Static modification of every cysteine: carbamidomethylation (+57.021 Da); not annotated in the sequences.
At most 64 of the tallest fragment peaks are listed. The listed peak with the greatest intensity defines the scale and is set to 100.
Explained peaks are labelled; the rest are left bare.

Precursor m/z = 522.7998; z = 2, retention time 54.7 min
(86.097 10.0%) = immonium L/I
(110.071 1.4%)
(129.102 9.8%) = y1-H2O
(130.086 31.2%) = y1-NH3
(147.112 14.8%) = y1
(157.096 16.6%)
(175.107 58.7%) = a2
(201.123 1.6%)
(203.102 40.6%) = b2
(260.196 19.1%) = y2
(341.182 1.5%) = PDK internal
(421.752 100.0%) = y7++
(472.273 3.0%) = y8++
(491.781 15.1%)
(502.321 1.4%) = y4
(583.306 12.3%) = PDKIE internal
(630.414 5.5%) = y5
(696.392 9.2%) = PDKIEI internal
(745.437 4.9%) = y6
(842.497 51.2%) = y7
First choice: TTPDKIEIK (confidence 99%)
Modifications: none; Chemical formula: C46H81N11O16; Theoretical neutral mass: 1043.5863 Da; Intensity explained: 91%; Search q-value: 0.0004; Organism: Pseudomonas putida; Order not fixed by the main ion series: I6-E7

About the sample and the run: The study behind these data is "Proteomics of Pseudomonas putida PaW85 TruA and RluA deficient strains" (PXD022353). Sample origin: Pseudomonas putida KT2440. Recorded for this sample: strain: PaW85 (KT2440 isogenic); material: whole cells; genotype: truA deletion; medium: M9 glucose + casamino acids; time: mid-log phase. Proteins were proteolysed with trypsin. Instrument for these spectra: LTQ Orbitrap XL.